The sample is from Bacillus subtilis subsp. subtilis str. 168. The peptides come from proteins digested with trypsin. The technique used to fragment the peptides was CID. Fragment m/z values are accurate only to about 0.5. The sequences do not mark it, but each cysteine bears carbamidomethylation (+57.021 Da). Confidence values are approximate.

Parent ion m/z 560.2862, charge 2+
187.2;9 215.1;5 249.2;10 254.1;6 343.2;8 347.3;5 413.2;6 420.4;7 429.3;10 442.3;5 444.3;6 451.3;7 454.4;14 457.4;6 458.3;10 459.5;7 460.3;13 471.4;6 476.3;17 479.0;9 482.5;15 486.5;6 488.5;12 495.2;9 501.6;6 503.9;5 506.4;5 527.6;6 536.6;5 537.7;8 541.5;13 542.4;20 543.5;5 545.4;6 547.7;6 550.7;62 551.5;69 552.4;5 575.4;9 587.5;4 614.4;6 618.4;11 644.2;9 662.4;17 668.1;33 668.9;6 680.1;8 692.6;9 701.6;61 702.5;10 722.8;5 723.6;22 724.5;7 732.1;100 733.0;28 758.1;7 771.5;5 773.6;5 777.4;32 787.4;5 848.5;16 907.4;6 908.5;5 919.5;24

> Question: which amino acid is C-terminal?
The residue is arginine (R).

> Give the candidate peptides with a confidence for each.
- LSAADSVETAR | 99%

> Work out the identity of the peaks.
- 551.5: precursor-H2O^2+
- 777.4: y7
- 919.5: y9
- 662.4: y6
- 476.3: y4
- 848.5: y8
- 460.3: y9^2+
- 458.3: b5
- 575.4: y5
- 343.2: b4
- 254.1: b3-H2O
- 545.4: b6
- 503.9: y10^2+
- 347.3: y3

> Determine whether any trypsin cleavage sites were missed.
No missed sites.

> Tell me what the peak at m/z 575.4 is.
For m/z 575.4, the assignment is y5: the last 5 residues (VETAR), charge 1+.

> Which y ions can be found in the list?
y3, y4, y5, y6, y7, y8, y9 and y10.

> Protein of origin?
Formate-dependent phosphoribosylglycinamide formyltransferase (purT, P39771), residues 361 to 371.